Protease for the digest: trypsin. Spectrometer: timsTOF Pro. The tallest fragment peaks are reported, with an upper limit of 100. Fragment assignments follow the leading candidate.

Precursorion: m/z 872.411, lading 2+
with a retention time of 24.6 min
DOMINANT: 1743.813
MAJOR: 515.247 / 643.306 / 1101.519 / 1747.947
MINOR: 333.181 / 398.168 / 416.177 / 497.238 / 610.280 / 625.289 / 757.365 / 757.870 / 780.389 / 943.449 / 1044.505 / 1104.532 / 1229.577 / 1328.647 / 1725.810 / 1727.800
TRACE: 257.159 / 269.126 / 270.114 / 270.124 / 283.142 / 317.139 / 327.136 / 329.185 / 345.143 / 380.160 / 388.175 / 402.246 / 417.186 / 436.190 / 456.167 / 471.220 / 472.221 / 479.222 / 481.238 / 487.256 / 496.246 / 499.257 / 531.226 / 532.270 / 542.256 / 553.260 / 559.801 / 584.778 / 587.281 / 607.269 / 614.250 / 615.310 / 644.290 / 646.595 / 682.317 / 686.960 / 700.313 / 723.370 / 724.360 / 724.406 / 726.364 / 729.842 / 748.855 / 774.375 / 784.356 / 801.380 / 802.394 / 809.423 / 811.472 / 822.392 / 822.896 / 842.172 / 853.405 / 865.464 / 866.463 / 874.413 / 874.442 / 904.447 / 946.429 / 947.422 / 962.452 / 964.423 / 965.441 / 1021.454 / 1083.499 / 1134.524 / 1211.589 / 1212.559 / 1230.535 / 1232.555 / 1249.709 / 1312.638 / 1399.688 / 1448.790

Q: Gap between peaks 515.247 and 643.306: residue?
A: It works out to 128.059, which fits glutamine (Q) (residue mass 128.059).

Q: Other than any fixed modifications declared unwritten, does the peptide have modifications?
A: No, none to report.

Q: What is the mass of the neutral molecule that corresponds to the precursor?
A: M = (m/z − 1.00728) × 2 = 1742.807 Da.

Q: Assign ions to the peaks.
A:
b4-H2O 327.136
y3 333.181
b4 345.143
b5-H2O 398.168
b5 416.177
y8++ 472.221
y4-NH3 479.222
y4 496.246
b6-H2O 497.238
b6 515.247
y10-H2O++ 542.256
y5 610.280
a7 615.310
b7-H2O 625.289
b7 643.306
b8-H2O 682.317
b8 700.313
y6 723.370
y15-NH3++ 748.855
y15++ 757.365
y15++ isotope 757.870
y7 780.389
b9-NH3 784.356
b9 801.380
y8 943.449
b10-H2O 946.429
b10-NH3 947.422
b10 964.423
b11 1021.454
y9 1044.505
y10-H2O 1083.499
y10 1101.519
b12 1134.524
y11-H2O 1211.589
y11-NH3 1212.559
y11 1229.577
y12 1328.647
y13 1399.688
precursor 1743.813

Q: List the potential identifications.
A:
1) TEGGAVQGTYGLNYGEK, 0.99

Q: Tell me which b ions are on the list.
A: b4, b5, b6, b7, b8, b9, b10, b11 and b12.

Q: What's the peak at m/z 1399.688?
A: At m/z 1399.688: y13, corresponding to the last 13 residues (AVQGTYGLNYGEK), charge 1+.